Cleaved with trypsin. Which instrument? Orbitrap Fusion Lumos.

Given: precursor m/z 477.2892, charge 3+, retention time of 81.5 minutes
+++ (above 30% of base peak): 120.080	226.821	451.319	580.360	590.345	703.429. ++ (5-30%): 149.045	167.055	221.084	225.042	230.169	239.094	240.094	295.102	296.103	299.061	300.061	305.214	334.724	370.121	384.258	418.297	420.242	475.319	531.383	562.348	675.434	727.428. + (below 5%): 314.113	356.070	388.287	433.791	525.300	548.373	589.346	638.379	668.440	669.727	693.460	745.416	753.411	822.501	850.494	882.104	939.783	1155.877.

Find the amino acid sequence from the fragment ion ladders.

The precursor at m/z 477.2892 with charge 3+ has a neutral mass of 1428.846 Da.

y-ion ladder, read starting at the C-terminus, from H2O plus a proton (19.018):
y1 451.319: +432.301 = K(+304.21)
y2 580.360: +129.041 = E
y3 727.428: +147.068 = F
Intact peptide (MH+) less the final y ion: 702.43 = a stretch of undetermined residues

b ladder as read from the N-terminus, with a proton (1.007) as the base:
b1 418.297: +417.290 = L/I with the terminal +304.21
b2 475.319: +57.022 = G
b3 590.345: +115.026 = D
b4 703.429: +113.084 = L/I
b5 850.494: +147.065 = F
Last b ion to MH+ minus water: 561.35 = a gap that could be E + K(+304.21)

Answer: the peptide is (tmtpro)-LGDLFEK(tmtpro), with calculated mass 1428.847 Da. Caveat: nothing in these steps tells L from I.

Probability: 0.99
Peaks accounted for: imm. F 120.08 | whole tag 305.21 | b(1)+ 418.30 | y(1)+ 451.32 | b(2)+ 475.32 | a(3)+ 562.35 | y(2)+ 580.36 | b(3)+ 590.35 | a(4)+ 675.43 | b(4)+ 703.43 | y(3)+ 727.43 | y(4)-H2O+ 822.50 | b(5)+ 850.49